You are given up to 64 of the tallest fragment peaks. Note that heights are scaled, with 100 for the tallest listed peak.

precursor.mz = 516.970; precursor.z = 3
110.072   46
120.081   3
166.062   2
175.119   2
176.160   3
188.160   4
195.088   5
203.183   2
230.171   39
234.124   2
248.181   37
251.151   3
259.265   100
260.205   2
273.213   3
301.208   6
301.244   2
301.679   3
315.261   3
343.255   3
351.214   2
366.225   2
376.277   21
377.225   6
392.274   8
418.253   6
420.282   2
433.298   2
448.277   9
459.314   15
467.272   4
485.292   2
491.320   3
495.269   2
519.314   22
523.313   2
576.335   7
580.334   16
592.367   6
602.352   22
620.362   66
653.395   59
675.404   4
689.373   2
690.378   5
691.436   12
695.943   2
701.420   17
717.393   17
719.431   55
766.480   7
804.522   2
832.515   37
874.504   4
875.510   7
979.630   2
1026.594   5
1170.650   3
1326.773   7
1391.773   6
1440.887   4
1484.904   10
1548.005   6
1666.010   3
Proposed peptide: [TMT6plex]-AFATVLHGM[Oxidation]K[TMT6plex]
Posterior probability: 0.99
Other possibilities: none
PTMs: a TMT 6/10/11-plex tag on the N-terminus, oxidation on M9 and a TMT 6/10/11-plex tag on K10
Elemental formula: C65[13C]8H119N15[15N]2O17S
Calculated mass: 1547.8900 Da
Share of listed intensity explained: 65%
From protein: Oligo-1,6-glucosidase 1 (malL, O06994)
Residues: 353-362
Neutral mass: 1547.888 Da
Residues the ladder does not order: none
Interpreted peaks:
- 110.072: Imm-H
- 120.081: Imm-F
- 195.088: internal-HG
- 230.171: tag ion
- 251.151: internal-LH
- 273.213: a(1)
- 301.208: b(1)
- 376.277: y(1)
- 420.282: a(2)
- 448.277: b(2)
- 459.314: y(2)-CH4SO
- 485.292: b(7)(2+)
- 491.320: a(3)
- 519.314: b(3)
- 523.313: y(2)
- 580.334: y(3)
- 592.367: a(4)
- 602.352: b(4)-H2O
- 620.362: b(4)
- 653.395: y(4)-CH4SO
- 691.436: a(5)
- 701.420: b(5)-H2O
- 717.393: y(4)
- 719.431: b(5)
- 766.480: y(5)-CH4SO
- 804.522: a(6)
- 832.515: b(6)
- 1026.594: b(8)

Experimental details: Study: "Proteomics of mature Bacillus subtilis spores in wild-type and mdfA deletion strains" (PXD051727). This sample is of Bacillus subtilis PY79 origin. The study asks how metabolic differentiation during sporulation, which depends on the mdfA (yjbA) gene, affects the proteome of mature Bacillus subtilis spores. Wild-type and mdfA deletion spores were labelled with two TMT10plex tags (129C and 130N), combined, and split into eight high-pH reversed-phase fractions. Recorded for this sample: strain: PY79; material: mature spores; extract: high pH reversed-phase peptide fraction; fraction: 8. Proteolysis: trypsin. Instrument used: Orbitrap Fusion.